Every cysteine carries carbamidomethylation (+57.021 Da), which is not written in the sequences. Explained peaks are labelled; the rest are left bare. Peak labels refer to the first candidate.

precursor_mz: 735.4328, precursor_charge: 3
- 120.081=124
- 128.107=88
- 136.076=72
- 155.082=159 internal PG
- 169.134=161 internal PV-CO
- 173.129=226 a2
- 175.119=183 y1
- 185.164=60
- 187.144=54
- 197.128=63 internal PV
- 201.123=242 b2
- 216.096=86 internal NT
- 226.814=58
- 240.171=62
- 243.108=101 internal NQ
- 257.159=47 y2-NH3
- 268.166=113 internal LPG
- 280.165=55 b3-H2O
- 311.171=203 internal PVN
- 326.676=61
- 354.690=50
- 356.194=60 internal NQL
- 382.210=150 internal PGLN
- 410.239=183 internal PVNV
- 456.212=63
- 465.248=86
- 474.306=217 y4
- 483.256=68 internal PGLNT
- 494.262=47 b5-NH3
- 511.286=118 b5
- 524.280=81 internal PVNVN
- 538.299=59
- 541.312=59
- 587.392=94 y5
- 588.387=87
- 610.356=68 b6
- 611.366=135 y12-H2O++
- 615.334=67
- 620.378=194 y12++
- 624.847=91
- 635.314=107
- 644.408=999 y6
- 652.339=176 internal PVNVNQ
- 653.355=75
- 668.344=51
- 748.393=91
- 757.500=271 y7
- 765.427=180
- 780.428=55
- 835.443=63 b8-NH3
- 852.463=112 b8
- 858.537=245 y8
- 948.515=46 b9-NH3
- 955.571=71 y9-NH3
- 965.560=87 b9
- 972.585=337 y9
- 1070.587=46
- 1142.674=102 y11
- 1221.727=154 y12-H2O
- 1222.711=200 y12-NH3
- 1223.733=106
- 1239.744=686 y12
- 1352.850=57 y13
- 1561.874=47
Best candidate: VTPVNVNQLPGLNTLGISLVR
Posterior probability: 99%
Other candidates: none
PTMs: none; Chemical formula: C98H170N28O29; Theoretical neutral mass: 2203.2689 Da; Precursor mass error: +3.5 ppm; Explained intensity: 78%; Bond coverage: 13 of 20; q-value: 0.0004; Observed mass: 2203.277 Da; Residues the ladder does not order: V1-T2, P3-N5, N7-Q8, G11-L12, S18-V20

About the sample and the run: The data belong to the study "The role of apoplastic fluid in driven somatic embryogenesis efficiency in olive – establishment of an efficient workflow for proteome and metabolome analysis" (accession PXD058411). The sample material stems from Olea europaea subsp. europaea. Recorded for this sample: strain: cultivar Galega vulgar, embryogenic line; material: conditioned culture medium (secretome). Protein cleavage by trypsin. Run on Orbitrap Exploris 240.